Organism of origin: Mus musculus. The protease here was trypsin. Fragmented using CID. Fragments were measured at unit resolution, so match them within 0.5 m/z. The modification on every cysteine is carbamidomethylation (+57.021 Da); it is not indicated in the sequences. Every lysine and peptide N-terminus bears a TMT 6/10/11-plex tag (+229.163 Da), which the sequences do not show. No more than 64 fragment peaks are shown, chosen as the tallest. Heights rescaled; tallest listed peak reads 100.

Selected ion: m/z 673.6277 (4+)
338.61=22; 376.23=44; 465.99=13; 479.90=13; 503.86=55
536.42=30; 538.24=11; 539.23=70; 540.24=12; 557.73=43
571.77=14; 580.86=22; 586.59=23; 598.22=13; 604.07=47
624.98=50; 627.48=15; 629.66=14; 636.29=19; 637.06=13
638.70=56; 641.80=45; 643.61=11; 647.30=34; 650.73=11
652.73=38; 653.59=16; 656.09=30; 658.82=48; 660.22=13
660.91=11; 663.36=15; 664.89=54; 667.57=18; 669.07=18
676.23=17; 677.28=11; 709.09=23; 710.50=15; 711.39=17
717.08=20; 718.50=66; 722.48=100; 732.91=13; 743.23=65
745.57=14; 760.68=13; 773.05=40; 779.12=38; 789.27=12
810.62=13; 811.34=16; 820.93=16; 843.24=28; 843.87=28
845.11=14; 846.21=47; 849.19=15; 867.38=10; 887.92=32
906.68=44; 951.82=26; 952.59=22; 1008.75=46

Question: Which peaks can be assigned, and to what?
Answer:
376.23 → y1
539.23 → y2
676.23 → y3
503.86 → y6^2+
624.98 → y8^2+
760.68 → y11^2+
867.38 → y13^2+
479.90 → b4^2+
536.42 → b5^2+
664.89 → b8^2+
722.48 → b9^2+
779.12 → b10^2+
843.87 → b11^2+
1008.75 → b14^2+
718.50 → b15^3+
773.05 → b16^3+
656.09 → b8-H2O^2+
540.24 → y2 isotope

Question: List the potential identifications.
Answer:
  KQGWITVGDLEGCIHYK: near certain

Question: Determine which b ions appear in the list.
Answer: b4, b5, b8, b9, b10, b11, b14, b15 and b16.

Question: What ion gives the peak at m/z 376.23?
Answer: Ion y1 is the peak at m/z 376.23: the last residue (K), charge 1+.